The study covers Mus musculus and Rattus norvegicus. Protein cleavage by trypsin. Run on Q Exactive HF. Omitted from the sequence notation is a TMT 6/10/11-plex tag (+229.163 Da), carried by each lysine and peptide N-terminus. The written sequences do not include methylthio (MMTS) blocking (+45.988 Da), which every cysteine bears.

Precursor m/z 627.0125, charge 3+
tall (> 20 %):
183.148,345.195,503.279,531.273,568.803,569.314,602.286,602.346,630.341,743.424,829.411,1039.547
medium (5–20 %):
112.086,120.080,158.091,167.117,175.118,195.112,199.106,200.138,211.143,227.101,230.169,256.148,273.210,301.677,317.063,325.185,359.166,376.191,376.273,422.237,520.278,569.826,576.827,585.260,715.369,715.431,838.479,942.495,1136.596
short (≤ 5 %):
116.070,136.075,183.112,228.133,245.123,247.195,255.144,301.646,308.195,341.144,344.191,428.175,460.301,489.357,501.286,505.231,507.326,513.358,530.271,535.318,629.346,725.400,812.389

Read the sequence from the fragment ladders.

The uncharged mass of the precursor at m/z 627.0125 (3+) is 1878.016 Da.

From the C-terminus, the y series, with water plus one proton (19.018) as its origin:
y1 175.118: +156.100 = R
y3 376.191: +201.073 = a gap that may be N + S (this step gives no order)
y4 505.231: +129.040 = E
y5 602.286: +97.055 = P
y6 715.369: +113.083 = L/I
y7 829.411: +114.042 = N
y8 942.495: +113.084 = L/I
y9 1039.547: +97.052 = P
y10 1136.596: +97.049 = P
Subtract the last y ion from the whole peptide (MH+): 742.43 = an unassigned stretch

In the b series, reading runs from the N-terminus and begins at a proton (1.007):
b1 345.195: +344.188 = D with the terminal +229.16
b2 531.273: +186.078 = W
b3 630.341: +99.068 = V
b4 743.424: +113.083 = L/I

That gives DWVLPPLNLPE[gap 201.073]R; these steps do not settle the rest. Read L as L or I.

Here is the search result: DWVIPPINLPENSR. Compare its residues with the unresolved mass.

NS accounts for the 201.073 gap (calc. 201.075).
Calculated mass 1878.020 Da; observed 1878.016 Da.

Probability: 99%
Explained peaks: 630.341 is b3, 743.424 is b4, 345.195 is b1, 531.273 is b2, 568.803 is y10(2+), 602.286 is y5, 829.411 is y7, 1039.547 is y9, 503.279 is a2, 183.148 is internal IP-28, 602.346 is a3, 422.237 is internal PPIN, 230.169 is cleaved tag, 325.185 is internal PIN, 1136.596 is y10, 175.118 is y1, 211.143 is internal IP, 520.278 is y9(2+), 376.191 is y3, 227.101 is internal PE, 199.106 is internal PE-28, 158.091 is y1-17, 942.495 is y8, 715.369 is y6, 200.138 is internal IN-28, 195.112 is internal PP, 585.260 is y5-17, 112.086 is imm(R-17), 167.117 is internal PP-28, 359.166 is y3-17, 715.431 is a4, 308.195 is internal IPP, 341.144 is internal PEN, 301.646 is y5(2+), 428.175 is internal PENS, 505.231 is y4, 812.389 is y7-17, 535.318 is internal PPINL, 228.133 is internal IN, 245.123 is y2-17